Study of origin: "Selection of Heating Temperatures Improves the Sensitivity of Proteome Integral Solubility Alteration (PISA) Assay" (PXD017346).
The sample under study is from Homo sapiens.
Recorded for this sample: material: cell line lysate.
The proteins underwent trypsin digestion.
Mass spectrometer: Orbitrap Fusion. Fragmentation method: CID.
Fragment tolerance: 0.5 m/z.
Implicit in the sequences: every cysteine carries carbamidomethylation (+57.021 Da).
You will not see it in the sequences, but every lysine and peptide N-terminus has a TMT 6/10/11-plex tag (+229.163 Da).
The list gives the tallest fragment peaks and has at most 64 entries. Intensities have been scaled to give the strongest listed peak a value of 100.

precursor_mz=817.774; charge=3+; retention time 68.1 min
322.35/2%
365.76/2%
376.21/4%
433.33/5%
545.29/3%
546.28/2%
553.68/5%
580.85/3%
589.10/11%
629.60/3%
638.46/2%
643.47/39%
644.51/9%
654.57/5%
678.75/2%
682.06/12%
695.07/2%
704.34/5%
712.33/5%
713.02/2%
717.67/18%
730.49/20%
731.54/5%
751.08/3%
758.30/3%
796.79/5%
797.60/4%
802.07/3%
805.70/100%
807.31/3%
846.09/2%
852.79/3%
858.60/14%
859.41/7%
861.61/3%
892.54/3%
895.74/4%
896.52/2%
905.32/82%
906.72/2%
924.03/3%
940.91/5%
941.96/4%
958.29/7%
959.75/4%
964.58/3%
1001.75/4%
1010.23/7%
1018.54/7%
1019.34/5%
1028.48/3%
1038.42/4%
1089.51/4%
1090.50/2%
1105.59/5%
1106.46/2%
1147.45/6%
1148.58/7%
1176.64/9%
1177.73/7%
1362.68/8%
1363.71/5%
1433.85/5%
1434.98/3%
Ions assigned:
y1 +K	376.21
y2 +G	433.33
y4 +PL	643.47
y5 +S	730.49
y5(2+)	365.76
y6 +Q	858.60
y7 +C	1018.54
y8 +A	1089.51
y8(2+)	545.29
y9(2+) +W	638.46
b8	1105.59
b9 +A	1176.64
b9(2+)	589.10
b10 +W	1362.68
b10(2+)	682.06
b11 +A	1433.85
b11(2+)	717.67
b13(2+) +CQ	861.61
b14(2+) +S	905.32
y4 iso1	644.51
y5 iso1	731.54
y6 iso1	859.41
y7 iso1	1019.34
y8 iso1	1090.50
b8 iso1	1106.46
b9 iso1	1177.73
b10 iso1	1363.71
b11 iso1	1434.98
Candidate sequences:
  QSLAESLFAWACQSPLGK | confident
PTMs: only the fixed ones; Chemical formula: C105[13C]8H177N25[15N]2O31S; Matched intensity: 56%; Bonds covered: 9 of 17; Precursor neutral mass: 2450.300 Da